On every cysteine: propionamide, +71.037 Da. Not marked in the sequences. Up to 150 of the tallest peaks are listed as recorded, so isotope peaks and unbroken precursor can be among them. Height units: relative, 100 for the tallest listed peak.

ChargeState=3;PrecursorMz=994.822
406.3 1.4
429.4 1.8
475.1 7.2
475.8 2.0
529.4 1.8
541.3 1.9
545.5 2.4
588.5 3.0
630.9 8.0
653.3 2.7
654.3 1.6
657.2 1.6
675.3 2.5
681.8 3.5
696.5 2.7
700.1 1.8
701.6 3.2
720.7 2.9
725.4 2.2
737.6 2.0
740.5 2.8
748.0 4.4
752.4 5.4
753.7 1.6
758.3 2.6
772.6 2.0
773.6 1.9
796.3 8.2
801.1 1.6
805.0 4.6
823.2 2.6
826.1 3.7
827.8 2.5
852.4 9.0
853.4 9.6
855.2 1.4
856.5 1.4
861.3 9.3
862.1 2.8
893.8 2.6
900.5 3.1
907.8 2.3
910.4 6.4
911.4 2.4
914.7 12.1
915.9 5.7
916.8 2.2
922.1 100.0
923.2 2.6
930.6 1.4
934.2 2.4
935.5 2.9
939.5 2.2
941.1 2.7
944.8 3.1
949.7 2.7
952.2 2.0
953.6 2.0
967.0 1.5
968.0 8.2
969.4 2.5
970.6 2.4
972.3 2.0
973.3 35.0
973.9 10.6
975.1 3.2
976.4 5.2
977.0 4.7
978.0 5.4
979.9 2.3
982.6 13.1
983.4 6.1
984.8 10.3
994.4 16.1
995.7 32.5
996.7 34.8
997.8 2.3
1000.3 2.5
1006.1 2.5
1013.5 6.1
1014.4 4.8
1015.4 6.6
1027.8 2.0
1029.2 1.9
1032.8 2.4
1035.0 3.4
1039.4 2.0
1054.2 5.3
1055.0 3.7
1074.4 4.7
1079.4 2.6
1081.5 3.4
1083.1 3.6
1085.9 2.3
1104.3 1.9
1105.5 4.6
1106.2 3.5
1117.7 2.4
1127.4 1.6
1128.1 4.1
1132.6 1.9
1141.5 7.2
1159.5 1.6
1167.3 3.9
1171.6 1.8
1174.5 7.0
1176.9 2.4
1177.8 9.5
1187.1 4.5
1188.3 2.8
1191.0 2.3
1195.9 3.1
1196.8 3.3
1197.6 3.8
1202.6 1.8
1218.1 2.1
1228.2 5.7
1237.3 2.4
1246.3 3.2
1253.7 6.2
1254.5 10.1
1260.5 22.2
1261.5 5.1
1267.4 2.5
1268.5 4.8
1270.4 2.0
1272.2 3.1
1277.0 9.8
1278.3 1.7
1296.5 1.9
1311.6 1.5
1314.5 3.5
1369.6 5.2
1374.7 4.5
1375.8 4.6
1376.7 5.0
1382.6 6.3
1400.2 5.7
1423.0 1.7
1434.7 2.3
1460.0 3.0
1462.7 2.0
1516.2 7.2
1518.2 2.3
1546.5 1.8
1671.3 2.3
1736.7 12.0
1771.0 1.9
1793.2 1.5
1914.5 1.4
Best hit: FAPIVTM[+15.9949]THSSKYQ[+0.9840]NPEFDALLNEGR
Assignment confidence: tentative
Alternative assignments: FAPIVTM[+15.9949]THSSKYQNPEFDALLNEGR isolated at M+1 (speculative); FAPIVTM[+15.9949]THSSKYQN[+0.9840]PEFDALLNEGR (speculative)
From protein: ABC transporter substrate-binding protein (CPZ25_008150, A0A4P9C9G0)
Position in protein: 440-465
Neutral mass: 2981.444 Da
Matched peaks for the leading candidate: 475.1 y4 | 1260.5 y11 | 1374.7 y12 +N | 752.4 y13^2 +Q[+0.9840] | 984.8 y17^2 | 1177.8 y20^2 +M[+15.9949]TH | 1228.2 y21^2 +T | 852.4 y22^3 +V | 922.1 y24^3 +PI | 740.5 b13^2 | 805.0 b14^2 +Q[+0.9840] | 1106.2 b19^2 | 1254.5 b22^2 +ALL | 758.3 b7-H2O | 796.3 b14-H2O^2 or b14-NH3^2 | 1261.5 y11 isotope | 1375.8 y12 isotope

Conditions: The material is from Eubacterium maltosivorans. The sample: material: cells; time: late exponential phase. Digestion: trypsin. Acquisition: CID on LTQ Orbitrap. Fragments were measured at unit resolution, so match them within 0.5 m/z.